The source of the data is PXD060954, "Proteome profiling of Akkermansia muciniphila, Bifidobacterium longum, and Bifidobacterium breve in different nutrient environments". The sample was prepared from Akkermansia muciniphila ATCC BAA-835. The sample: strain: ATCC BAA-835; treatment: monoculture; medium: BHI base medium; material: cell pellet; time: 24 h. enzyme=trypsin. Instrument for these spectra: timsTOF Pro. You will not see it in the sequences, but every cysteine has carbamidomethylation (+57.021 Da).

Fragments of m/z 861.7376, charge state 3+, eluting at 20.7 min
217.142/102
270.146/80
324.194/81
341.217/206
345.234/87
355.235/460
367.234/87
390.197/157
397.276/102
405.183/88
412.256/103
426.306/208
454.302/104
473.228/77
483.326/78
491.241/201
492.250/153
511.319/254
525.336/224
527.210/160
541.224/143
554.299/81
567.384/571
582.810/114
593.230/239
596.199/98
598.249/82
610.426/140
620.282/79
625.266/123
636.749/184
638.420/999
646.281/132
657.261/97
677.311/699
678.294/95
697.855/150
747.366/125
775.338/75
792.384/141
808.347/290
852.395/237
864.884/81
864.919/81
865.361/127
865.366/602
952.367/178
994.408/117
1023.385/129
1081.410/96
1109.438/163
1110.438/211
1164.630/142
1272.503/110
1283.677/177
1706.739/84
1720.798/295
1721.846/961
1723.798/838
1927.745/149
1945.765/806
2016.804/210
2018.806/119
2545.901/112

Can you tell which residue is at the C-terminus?
Residue: lysine (K).

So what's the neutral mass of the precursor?
With 1.00728 as the proton mass, (m/z − 1.00728) × 3 = 2582.191 Da.

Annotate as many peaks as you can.
390.20: y3 +NEK; 491.24: y4 +T; 620.28: y5 +E; 677.31: y6 +G; 808.35: y7 +M; 865.37: y8 +G; 994.41: y9 +E; 1109.44: y10 +D; 1272.50: y11 +Y; 636.75: y11^2+; 1945.77: y17; 2016.80: y18 +A; 355.24: b3 +LLQ; 454.30: b4 +V; 567.38: b5 +L; 638.42: b6 +A; 1164.63: b11; 473.23: y4-H2O; 1927.75: y17-H2O; 426.31: a4; 610.43: a6; 341.22: int. LQV; 412.26: int. QVLA; 527.21: int. PDEQG; 1110.44: y10 isotope

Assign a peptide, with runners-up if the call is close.
LLQVLAPDEQGFYDEGMGETNEK 0.99

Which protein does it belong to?
Rubrerythrin diiron-binding domain-containing protein (Amuc_2056, B2UP95), residues 82 to 104 (shared; other genes: 1).